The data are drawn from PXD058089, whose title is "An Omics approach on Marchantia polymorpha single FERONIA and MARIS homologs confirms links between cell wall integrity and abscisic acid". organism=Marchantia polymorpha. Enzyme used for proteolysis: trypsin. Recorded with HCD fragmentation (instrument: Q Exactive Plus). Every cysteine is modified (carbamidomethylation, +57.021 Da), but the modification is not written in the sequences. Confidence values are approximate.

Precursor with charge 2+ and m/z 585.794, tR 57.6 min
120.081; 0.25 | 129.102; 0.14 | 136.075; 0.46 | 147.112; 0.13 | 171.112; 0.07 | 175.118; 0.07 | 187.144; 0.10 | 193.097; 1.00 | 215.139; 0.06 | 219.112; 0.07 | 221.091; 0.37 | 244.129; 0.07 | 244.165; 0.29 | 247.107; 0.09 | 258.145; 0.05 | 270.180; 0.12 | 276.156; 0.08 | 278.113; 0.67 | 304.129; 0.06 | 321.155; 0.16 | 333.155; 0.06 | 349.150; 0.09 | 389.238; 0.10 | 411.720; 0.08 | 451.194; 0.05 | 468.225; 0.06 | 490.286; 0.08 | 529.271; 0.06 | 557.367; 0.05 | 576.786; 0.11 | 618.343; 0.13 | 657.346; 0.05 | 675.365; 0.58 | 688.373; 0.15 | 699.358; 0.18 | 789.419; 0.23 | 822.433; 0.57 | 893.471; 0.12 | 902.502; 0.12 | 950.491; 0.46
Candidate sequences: {"GYGAFGGATLEK": 0.99}
Cleavages seen: 9 of 11
Protein match: Uncharacterized protein (AXG93_2891s1480, A0A176WNF6)
Residues: 141-152
Residues the ladder does not order: G1-Y2, G7-A8
Annotation:
120.081; 0.25 (immonium F) | 129.102; 0.14 (y1-H2O) | 136.075; 0.46 (immonium Y) | 147.112; 0.13 (y1) | 171.112; 0.07 (none) | 175.118; 0.07 (none) | 187.144; 0.10 (int(TL-CO)) | 193.097; 1.00 (a2) | 215.139; 0.06 (int(TL)) | 219.112; 0.07 (int(AF)) | 221.091; 0.37 (b2) | 244.129; 0.07 (none) | 244.165; 0.29 (none) | 247.107; 0.09 (none) | 258.145; 0.05 (y2-H2O) | 270.180; 0.12 (none) | 276.156; 0.08 (y2) | 278.113; 0.67 (b3) | 304.129; 0.06 (none) | 321.155; 0.16 (a4) | 333.155; 0.06 (int(GAFG)) | 349.150; 0.09 (b4) | 389.238; 0.10 (y3) | 411.720; 0.08 (y8²⁺) | 451.194; 0.05 (none) | 468.225; 0.06 (none) | 490.286; 0.08 (y4) | 529.271; 0.06 (none) | 557.367; 0.05 (none) | 576.786; 0.11 (prec-H2O²⁺) | 618.343; 0.13 (y6) | 657.346; 0.05 (none) | 675.365; 0.58 (y7) | 688.373; 0.15 (none) | 699.358; 0.18 (none) | 789.419; 0.23 (none) | 822.433; 0.57 (y8) | 893.471; 0.12 (y9) | 902.502; 0.12 (none) | 950.491; 0.46 (y10)